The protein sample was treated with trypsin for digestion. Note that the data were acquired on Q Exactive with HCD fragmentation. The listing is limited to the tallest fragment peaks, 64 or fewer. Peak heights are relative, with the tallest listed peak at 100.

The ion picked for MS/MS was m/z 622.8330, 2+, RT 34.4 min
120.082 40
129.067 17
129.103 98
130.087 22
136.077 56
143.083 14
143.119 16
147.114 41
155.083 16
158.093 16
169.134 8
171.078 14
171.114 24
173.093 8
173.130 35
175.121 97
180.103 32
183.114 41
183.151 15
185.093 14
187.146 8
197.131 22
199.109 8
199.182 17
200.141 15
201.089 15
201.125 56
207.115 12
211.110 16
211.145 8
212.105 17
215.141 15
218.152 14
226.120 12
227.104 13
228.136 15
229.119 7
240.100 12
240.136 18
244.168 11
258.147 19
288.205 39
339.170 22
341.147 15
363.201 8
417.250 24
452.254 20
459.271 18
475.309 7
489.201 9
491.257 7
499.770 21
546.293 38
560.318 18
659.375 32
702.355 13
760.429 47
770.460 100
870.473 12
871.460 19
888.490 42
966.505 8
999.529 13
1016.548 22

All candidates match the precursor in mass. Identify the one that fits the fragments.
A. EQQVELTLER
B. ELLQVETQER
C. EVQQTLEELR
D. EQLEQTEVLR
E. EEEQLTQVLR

C (EVQQTLEELR). Looking at matched b and y ions, we get 3 for A, 1 for B, 9 for C, 2 for D and 2 for E.

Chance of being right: 0.99
Explained peaks: 175.12 y1, 201.13 a2, 760.43 y6, 888.49 y7, 288.21 y2, 546.29 y4, 659.38 y5, 417.25 y3, 1016.55 y8, 339.17 b3-H2O, 499.77 y8-H2O^2, 871.46 y7-NH3, 211.11 b2-H2O, 158.09 y1-NH3, 999.53 y8-NH3, 870.47 y7-H2O, 229.12 b2